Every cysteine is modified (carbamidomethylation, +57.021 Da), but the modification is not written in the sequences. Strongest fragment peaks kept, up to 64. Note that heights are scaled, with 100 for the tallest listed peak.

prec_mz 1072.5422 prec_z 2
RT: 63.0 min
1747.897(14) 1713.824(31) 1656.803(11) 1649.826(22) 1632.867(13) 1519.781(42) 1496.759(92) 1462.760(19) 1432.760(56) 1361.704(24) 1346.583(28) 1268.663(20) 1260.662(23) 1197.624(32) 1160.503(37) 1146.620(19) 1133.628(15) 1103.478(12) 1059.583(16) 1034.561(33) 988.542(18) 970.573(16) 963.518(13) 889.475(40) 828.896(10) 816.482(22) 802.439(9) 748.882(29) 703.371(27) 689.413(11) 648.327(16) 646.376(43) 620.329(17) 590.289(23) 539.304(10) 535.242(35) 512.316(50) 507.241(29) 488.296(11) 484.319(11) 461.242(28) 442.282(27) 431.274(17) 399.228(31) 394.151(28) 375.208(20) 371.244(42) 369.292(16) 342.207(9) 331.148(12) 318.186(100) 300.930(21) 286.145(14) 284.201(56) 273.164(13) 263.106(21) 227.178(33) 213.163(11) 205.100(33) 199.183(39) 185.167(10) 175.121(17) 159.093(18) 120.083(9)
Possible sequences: {"GFIIGCPMAYAM[Oxidation]GIGFAPVR": "firm, 99%"}
Elemental formula: C98H150N24O24S3
Calculated monoisotopic mass: 2143.0417 Da
Mass error: +13.1 ppm
Matched intensity: 46%
Bonds covered: 14 of 19
Source protein: Adenine phosphoribosyltransferase (apt, A0A1D2L5C2)
Protein positions: 62-81
Observed mass: 2143.070 Da
Order not shown by the fragments: G1-F2, P7-M8, G13-I14, G15-F16, P18-V19
Identified fragments: 175.121 -> y1, 371.244 -> y3, 442.282 -> y4, 646.376 -> y6, 816.482 -> y8, 963.518 -> y9, 1034.561 -> y10, 1197.624 -> y11, 1268.663 -> y12, 1496.759 -> y14, 748.882 -> y14++, 1656.803 -> y15, 828.896 -> y15++, 1713.824 -> y16, 205.100 -> b2, 318.186 -> b3, 431.274 -> b4, 488.296 -> b5, 648.327 -> b6, 1133.628 -> y11-CH4SO, 1432.760 -> y14-CH4SO, 1649.826 -> y16-CH4SO, 620.329 -> a6, 331.148 -> internal IGC, 375.208 -> internal GIGF, 120.083 -> immonium F
Another precursor seems to contribute: IIGIDLGTTNSAVSVLEGGEAK [z=2] - 227.178 -> b2, 284.201 -> b3, 461.242 -> y5, 512.316 -> b5, 590.289 -> y6, 703.371 -> y7, 802.439 -> y8, 889.475 -> y9, 988.542 -> y10, 1059.583 -> y11, 1146.620 -> y12, 1260.662 -> y13, 1361.704 -> y14, 1462.760 -> y15, 1519.781 -> y16, 1632.867 -> y17, 1747.897 -> y18

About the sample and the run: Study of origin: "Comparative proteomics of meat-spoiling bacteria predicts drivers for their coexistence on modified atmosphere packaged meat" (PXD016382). Recorded for this sample: material: bacterial cells; medium: meat simulation medium; time: exponential growth phase. The digesting enzyme was trypsin. The measurements used Q Exactive HF-X as the mass spectrometer and HCD for fragmentation.